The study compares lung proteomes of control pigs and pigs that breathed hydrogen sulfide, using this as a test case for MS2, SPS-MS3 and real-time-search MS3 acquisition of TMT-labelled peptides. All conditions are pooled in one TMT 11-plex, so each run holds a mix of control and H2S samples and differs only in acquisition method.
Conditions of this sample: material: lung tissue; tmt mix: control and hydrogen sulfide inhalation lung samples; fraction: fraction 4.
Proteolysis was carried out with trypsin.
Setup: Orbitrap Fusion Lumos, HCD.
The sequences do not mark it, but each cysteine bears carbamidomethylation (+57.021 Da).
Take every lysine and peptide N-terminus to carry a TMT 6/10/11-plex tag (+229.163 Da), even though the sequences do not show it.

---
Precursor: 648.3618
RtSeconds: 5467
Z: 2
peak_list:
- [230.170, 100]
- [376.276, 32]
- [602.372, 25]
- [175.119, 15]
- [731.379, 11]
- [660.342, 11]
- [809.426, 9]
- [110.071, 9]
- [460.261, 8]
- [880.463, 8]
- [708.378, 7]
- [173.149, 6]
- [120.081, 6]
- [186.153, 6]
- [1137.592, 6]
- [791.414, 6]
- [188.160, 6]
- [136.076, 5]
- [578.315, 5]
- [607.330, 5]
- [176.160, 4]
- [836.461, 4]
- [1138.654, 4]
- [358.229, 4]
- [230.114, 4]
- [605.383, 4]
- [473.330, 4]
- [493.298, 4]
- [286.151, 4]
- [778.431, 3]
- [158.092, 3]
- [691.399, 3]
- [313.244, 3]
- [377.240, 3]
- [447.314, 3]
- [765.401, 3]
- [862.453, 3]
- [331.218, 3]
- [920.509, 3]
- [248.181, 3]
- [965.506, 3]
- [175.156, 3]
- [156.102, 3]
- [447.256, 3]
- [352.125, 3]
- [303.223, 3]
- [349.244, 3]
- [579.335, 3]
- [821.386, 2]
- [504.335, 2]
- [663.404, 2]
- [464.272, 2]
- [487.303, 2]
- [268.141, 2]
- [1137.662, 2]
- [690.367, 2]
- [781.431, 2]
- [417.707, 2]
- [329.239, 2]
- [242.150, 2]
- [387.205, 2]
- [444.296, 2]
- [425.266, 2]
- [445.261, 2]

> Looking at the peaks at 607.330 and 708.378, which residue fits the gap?
It works out to 101.048, which fits threonine (T) (residue mass 101.048).

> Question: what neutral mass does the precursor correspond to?
Mass (neutral) 1294.709 Da, computed as (m/z − 1.00728) × 2.

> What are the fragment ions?
y1	175.119
y4	487.303
y7	836.461
y8	965.506
b1	331.218
b2	460.261
b3	607.330
b4	708.378
b5	809.426
b6	880.463
y1-NH3	158.092
y2-NH3	286.151
b4-H2O	690.367
b5-H2O	791.414
b6-H2O	862.453
a1	303.223
a3	579.335
a5	781.431
immonium F	120.081
tag ion	230.170

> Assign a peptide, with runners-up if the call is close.
TEFTTALQR 99%
Likely also present: FSNISAAK/2 at m/z 648.39, with y1 376.276, y2 447.314, b2 464.272, b3 578.315, y4 605.383, b4 691.399, b5 778.431, b7 920.509